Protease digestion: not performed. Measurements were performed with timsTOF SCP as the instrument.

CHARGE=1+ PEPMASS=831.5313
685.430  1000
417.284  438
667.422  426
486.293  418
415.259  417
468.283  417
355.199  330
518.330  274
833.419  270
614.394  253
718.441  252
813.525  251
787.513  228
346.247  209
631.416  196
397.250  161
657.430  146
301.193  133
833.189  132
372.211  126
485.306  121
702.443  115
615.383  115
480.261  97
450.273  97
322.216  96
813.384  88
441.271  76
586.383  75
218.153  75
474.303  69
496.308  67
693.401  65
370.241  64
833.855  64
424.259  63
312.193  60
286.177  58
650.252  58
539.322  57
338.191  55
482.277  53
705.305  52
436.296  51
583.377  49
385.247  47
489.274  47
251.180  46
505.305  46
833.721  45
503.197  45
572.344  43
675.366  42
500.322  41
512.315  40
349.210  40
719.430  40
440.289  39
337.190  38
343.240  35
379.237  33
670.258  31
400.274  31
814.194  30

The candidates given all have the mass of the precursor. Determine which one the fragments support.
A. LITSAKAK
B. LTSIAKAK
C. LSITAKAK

C: LSITAKAK.

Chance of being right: 99%
Assigned peaks:
218.153 y2
286.177 internal-ITA
301.193 internal-TAK
346.247 y3
397.250 b4-18
415.259 b4
417.284 y4
468.283 b5-18
486.293 b5
500.322 y5-18
518.330 y5
614.394 b6
631.416 y6
657.430 a7
667.422 b7-18
685.430 b7
718.441 y7
813.525 precursor-18